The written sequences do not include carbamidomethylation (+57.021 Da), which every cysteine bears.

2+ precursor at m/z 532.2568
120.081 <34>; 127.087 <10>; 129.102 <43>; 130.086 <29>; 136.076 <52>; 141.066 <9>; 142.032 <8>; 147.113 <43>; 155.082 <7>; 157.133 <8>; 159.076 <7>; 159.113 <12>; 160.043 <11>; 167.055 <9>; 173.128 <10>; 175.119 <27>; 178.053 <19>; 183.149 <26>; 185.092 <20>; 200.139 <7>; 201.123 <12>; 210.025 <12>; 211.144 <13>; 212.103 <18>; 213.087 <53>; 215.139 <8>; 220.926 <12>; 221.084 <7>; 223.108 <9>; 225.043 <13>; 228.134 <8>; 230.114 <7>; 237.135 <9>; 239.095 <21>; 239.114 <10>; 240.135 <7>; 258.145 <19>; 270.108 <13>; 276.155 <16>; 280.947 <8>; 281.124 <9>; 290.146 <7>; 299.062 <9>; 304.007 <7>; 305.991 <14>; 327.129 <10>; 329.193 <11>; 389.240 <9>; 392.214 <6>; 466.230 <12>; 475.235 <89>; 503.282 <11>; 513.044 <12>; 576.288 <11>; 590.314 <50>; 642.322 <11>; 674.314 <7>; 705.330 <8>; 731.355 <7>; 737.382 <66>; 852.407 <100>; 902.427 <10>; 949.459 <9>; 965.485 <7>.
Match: GGPDFSNLEK
How sure: confident, 99%
Monoisotopic mass: 1062.4982 Da
Backbone bonds with an ion: 8 of 9
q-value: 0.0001
From protein: NudC domain-containing protein 2 (NUDCD2, Q8WVJ2)
Residues: 148-157
Order taken from the database: none
Peak identities:
147.113 y1+ +K
276.155 y2+ +E
389.240 y3+ +L
503.282 y4+ +N
590.314 y5+ +S
737.382 y6+ +F
852.407 y7+ +D
949.459 y8+ +P
475.235 y8++
212.103 b3+ +GGP
327.129 b4+ +D
129.102 y1-H2O+
130.086 y1-NH3+
258.145 y2-H2O+
466.230 y8-H2O++
127.087 internal-GP-CO
155.082 internal-GP
185.092 internal-PD-CO
200.139 internal-NL-CO
213.087 internal-PD
228.134 internal-NL
270.108 internal-GPD
674.314 internal-PDFSNL
120.081 F immonium

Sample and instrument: In terms of species, the sample is from Homo sapiens. Recorded for this sample: material: oocyte (single cell); time: germinal vesicle stage; treatment: none (immature). Proteolytic enzyme: trypsin. The peptide ions were fragmented by HCD; the mass spectrometer was Q Exactive HF.